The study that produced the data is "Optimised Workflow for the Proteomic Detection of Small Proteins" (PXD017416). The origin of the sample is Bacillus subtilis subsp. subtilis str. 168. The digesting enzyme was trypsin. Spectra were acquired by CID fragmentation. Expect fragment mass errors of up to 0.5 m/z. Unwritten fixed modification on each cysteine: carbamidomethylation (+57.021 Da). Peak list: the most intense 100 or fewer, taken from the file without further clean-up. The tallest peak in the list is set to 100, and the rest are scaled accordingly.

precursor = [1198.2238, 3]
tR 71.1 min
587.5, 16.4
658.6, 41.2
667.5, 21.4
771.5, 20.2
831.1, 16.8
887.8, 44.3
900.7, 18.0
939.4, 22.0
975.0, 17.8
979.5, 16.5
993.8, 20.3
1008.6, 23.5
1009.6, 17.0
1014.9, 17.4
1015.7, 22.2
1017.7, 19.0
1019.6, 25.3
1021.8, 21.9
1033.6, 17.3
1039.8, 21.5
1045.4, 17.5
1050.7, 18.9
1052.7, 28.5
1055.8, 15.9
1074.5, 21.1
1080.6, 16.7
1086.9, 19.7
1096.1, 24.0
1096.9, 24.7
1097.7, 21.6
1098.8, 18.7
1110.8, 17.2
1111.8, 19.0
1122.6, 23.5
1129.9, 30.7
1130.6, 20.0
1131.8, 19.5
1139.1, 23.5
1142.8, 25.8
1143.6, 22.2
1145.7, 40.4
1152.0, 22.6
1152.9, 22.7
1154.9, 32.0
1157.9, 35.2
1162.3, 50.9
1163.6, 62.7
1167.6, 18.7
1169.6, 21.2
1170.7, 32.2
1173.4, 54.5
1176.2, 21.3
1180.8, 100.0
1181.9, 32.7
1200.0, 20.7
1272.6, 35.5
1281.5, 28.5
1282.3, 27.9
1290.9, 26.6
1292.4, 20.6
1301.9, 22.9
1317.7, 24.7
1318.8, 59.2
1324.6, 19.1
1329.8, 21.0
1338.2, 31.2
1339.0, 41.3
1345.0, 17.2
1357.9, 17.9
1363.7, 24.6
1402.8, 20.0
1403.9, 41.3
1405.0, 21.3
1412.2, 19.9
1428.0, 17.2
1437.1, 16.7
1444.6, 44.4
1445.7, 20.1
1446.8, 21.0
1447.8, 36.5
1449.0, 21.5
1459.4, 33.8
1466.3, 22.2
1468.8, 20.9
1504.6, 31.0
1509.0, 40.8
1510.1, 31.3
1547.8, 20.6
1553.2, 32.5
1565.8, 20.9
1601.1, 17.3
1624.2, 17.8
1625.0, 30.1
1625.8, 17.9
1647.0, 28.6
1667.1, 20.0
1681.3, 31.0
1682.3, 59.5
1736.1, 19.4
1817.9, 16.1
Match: M(ox)SDLLQDVN(deam)Q(deam)QLDQTANTLESTDQDIANQIRG
Estimated confidence: 20%
Alternative assignments: M(ox)SDLLQDVN(deam)QQ(deam)LDQTANTLESTDQDIANQIRG (10%); M(ox)SDLLQDVN(deam)QQLDQ(deam)TANTLESTDQDIANQIRG (5%); M(ox)SDLLQ(deam)DVNQ(deam)QLDQTANTLESTDQDIANQIRG (5%)
Fragment matches, assuming the first: 587.5 (y5), 658.6 (y6), 771.5 (y7), 831.1 (y15++), 1017.7 (b18++), 1033.6 (b9), 1111.8 (y10-H2O), 1129.9 (y10 or b20-H2O++), 1173.4 (b21-H2O++), 1317.7 (y12), 1338.2 (y24++), 1403.9 (b12), 1405.0 (b12 13C), 1446.8 (y13), 1459.4 (b26-H2O++), 1565.8 (y28++), 1625.0 (b29++), 1647.0 (b14), 1681.3 (b30++)